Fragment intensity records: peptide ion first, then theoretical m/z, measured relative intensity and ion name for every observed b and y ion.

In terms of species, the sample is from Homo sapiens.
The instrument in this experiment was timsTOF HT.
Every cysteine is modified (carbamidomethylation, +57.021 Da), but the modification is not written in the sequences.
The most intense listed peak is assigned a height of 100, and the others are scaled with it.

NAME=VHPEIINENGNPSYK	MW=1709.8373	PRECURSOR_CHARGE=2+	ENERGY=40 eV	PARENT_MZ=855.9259
#peak_mz	Height	Ion
494.261	32	y4
576.314	42	b5
1022.454	100	y9
1135.538	44	y10
1217.591	20	b11
1474.717	35	y13

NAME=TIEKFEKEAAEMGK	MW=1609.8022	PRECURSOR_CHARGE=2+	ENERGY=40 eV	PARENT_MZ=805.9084
#peak_mz	Height	Ion
215.139	100	b2
335.175	52	y3
619.345	25	b5
735.334	22	y7
748.388	48	b6
863.429	64	y8
876.483	38	b7
992.472	27	y9
1076.562	22	b9
1139.540	63	y10
1147.599	39	b10
1276.642	55	b11
1396.678	21	y12

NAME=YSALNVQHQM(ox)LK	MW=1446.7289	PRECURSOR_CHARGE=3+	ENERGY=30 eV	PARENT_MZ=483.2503
#peak_mz	Height	Ion
251.103	31	b2
260.197	42	y2
400.708	100	y6^2
450.242	43	y7^2
507.263	54	y8^2
535.291	47	y4
563.805	36	y9^2
599.324	21	y10^2
642.840	96	y11^2
648.335	28	b6
672.350	39	y5
800.408	49	y6
899.477	17	y7
1013.520	33	y8

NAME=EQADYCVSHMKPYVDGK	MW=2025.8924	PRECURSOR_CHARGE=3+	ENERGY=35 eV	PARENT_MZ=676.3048
#peak_mz	Height	Ion
319.161	22	y3
581.290	66	y10^2
630.824	83	y11^2
678.346	54	y6
710.839	41	y12^2
792.371	76	y13^2
806.441	94	y7
849.884	82	y14^2
885.403	74	y15^2
912.390	100	b15^2
940.901	58	b16^2

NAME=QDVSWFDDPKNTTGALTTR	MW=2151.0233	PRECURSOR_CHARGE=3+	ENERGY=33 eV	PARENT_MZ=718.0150
#peak_mz	Height	Ion
244.093	100	b2
343.161	44	b3
360.206	76	y7^2
430.193	34	b4
561.336	30	y5
580.325	37	y11^2
618.357	33	y6
637.839	23	y12^2
695.352	29	y13^2
717.320	36	b12^2
719.405	40	y7
763.341	43	b6
768.886	24	y14^2
820.452	19	y8
861.926	24	y15^2
905.442	53	y16^2
934.495	48	y9
954.976	35	y17^2
993.395	40	b8
1012.490	46	y18^2
1062.590	59	y10
1159.643	19	y11

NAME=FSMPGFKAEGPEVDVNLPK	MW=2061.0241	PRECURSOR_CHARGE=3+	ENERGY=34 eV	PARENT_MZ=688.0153
#peak_mz	Height	Ion
471.293	39	y4
505.779	100	y9^2
570.361	31	y5
685.388	42	y6
689.329	28	b13^2
784.456	20	y7
800.422	45	y15^2
848.949	28	y16^2
866.423	44	b8
914.469	54	y17^2
957.985	47	y18^2
958.467	61	b18^2
1067.573	33	y10